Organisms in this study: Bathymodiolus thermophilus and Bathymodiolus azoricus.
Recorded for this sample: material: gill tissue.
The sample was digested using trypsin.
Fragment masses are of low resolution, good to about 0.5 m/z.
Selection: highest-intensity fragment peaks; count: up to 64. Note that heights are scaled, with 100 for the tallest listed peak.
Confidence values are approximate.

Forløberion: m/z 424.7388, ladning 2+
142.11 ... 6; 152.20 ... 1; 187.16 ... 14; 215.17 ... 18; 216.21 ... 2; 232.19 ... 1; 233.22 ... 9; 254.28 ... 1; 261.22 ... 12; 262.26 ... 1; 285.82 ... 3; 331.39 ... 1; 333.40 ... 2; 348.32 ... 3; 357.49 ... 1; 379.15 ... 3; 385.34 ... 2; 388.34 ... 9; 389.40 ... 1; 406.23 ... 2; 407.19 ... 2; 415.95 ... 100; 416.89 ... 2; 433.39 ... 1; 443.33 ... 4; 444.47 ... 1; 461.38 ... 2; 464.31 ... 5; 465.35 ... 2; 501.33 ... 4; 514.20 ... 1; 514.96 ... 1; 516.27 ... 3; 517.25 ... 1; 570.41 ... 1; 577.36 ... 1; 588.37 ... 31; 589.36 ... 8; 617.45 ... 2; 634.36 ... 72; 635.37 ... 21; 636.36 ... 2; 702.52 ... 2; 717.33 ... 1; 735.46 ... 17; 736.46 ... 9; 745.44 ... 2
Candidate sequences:
  ITGLMWK, 0.99
Modified residues: none
Elemental formula: C40H65N9O9S
Backbone bonds with an ion: 4 of 6
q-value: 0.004
Precursor neutral mass: 847.463 Da
Residues the ladder does not order: G3-L4, W6-K7
Peaks accounted for:
- 415.95: precursor-H2O++
- 634.36: y5
- 635.37: y5 isotope
- 215.17: b2
- 735.46: y6
- 187.16: a2
- 736.46: y6 isotope
- 464.31: y3
- 516.27: b5
- 385.34: b4
- 333.40: y2
- 465.35: y3 isotope
- 517.25: b5 isotope